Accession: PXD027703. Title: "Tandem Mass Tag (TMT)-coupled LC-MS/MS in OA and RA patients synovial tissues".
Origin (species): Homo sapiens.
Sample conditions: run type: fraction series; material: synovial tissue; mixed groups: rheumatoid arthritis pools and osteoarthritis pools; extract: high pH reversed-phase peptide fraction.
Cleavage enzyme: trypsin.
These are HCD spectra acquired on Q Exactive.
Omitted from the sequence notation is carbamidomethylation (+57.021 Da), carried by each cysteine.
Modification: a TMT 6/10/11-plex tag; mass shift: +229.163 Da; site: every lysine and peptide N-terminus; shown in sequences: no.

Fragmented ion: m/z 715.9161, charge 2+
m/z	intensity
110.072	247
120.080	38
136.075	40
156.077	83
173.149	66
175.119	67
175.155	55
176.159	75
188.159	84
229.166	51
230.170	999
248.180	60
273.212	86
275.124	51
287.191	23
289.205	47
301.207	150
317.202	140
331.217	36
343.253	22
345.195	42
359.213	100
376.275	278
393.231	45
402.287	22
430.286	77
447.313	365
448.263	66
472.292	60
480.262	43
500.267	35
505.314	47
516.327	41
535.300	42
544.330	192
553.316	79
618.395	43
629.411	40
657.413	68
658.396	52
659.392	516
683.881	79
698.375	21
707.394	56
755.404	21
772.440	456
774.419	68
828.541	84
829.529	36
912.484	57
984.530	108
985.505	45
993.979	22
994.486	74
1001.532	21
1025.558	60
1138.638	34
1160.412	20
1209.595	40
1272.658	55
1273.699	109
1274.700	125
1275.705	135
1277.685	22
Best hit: SLNIDPDAK
Confidence: 0.99
Modifications: only the fixed ones
Elemental formula: C57[13C]8H109N13[15N]2O20
Monoisotopic mass: 1429.8182 Da
Explained intensity: 50%
Cleavages seen: 7 of 8
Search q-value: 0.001
Protein's organism: Homo sapiens
Observed mass: 1429.818 Da
Cleavage: one end was not made by the enzyme
Explained peaks: 230.170 = intact tag, 289.205 = a1, 317.202 = b1, 376.275 = y1, 402.287 = a2, 430.286 = b2, 447.313 = y2, 544.330 = b3, 657.413 = b4, 659.392 = y4, 772.440 = b5, 774.419 = y5